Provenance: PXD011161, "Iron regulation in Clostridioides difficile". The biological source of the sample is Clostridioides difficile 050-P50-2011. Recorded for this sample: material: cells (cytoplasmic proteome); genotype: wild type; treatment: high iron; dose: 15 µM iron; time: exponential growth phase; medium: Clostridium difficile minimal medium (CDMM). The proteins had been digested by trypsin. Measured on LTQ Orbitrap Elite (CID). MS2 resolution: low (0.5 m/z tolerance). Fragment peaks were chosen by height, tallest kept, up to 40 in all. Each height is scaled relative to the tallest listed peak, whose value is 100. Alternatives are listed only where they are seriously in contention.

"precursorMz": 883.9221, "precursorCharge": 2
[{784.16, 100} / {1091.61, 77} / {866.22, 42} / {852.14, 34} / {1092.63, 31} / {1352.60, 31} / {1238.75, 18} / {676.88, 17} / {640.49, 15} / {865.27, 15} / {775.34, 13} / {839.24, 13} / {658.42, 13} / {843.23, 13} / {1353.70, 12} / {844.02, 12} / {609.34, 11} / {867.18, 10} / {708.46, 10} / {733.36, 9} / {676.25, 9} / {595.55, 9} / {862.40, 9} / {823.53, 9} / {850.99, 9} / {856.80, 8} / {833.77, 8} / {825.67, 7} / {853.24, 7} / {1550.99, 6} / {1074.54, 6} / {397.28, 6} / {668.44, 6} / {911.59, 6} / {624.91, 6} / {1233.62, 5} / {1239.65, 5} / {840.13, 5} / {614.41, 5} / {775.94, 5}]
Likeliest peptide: TVTINM[+15.9949]PNGDVNNYAK
Estimated probability: 99%
Mods: oxidation on M6
Theoretical neutral mass: 1765.8305 Da
Precursor error: -0.5 ppm
Measured neutral mass: 1765.830 Da
Order not fixed by the main ion series: P7-G9, N12-K16
Identified fragments:
b4-H2O 397.28
y5 609.34
b6-H2O 658.42
y12^2+ 676.88
y6 708.46
y13^2+ 733.36
y14^2+ 784.16
y7 823.53
y15^2+ 833.77
y8-H2O 862.40
y10-NH3 1074.54
y10 1091.61
y10 M+1 1092.63
y11 1238.75
y11 M+1 1239.65
y12 1352.60
y12 M+1 1353.70